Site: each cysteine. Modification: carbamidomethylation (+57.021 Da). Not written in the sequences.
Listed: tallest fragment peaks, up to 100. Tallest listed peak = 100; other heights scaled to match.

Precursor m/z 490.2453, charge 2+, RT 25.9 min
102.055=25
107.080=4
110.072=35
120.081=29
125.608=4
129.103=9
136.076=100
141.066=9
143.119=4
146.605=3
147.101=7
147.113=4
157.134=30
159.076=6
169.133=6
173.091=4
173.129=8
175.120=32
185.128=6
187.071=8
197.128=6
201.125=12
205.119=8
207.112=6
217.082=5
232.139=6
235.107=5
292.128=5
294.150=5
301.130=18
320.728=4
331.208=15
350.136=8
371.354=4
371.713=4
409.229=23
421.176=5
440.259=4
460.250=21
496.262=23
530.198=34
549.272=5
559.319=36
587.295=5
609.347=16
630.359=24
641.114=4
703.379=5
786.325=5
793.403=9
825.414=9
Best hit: ADYAVEVGR
Match confidence: secure
Mods: none; Molecular formula: C42H66N12O15; Explained intensity: 42%; Bond coverage: 7 of 8; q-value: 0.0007; Measured neutral mass: 978.476 Da
Identified fragments:
Imm-Y	136.076
y5	559.319
y1	175.120
Imm-E	102.055
y6	630.359
y4	460.250
y3	331.208
b2	187.071
b3	350.136
y2	232.139
a2	159.076
b4	421.176

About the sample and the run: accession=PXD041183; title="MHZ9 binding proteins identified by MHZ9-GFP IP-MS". Origin (species): Oryza sativa. Experimental condition: material: etiolated seedlings; treatment: ethylene; dose: 10 μL/L; time: 8 h ethylene, 2-day-old seedlings; extract: GFP-Trap immunoprecipitation. Protease: trypsin. The mass spectrometer was Q Exactive.